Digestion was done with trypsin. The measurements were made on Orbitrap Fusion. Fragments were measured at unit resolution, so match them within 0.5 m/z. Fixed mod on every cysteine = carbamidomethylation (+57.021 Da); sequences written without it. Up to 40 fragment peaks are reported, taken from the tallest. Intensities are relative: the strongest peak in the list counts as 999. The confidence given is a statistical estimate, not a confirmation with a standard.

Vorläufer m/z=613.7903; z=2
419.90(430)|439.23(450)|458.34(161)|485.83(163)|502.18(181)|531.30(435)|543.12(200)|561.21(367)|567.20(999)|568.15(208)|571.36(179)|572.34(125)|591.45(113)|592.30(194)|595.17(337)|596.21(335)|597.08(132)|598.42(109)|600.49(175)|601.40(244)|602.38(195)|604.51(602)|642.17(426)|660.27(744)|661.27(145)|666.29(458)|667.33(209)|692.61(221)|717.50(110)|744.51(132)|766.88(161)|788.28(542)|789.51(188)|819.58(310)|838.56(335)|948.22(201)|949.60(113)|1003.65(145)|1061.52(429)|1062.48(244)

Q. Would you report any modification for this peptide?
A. Modifications to report: none.

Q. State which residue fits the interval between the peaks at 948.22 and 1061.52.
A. Delta = 113.30; match: leucine or isoleucine (L/I) (residue mass 113.08).

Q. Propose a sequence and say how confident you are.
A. SASSDLVQCLF
Probability: 99%
Alternatives: none

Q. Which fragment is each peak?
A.
ion	m/z
y(3)	439.23
b(6)-H2O	543.12
b(6)	561.21
y(4)	567.20
y(4) 13C	568.15
p-H2O++	604.51
b(7)	660.27
b(7) 13C	661.27
y(5)	666.29
y(5) 13C	667.33
b(8)	788.28
b(9)	948.22
b(10)	1061.52
b(10) 13C	1062.48

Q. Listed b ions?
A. b6, b7, b8, b9 and b10.

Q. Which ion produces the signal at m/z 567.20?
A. The ion observed at m/z 567.20 is y(4). It represents the last 4 residues (QCLF), charge 1+.

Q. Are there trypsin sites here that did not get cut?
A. Missed sites: 0.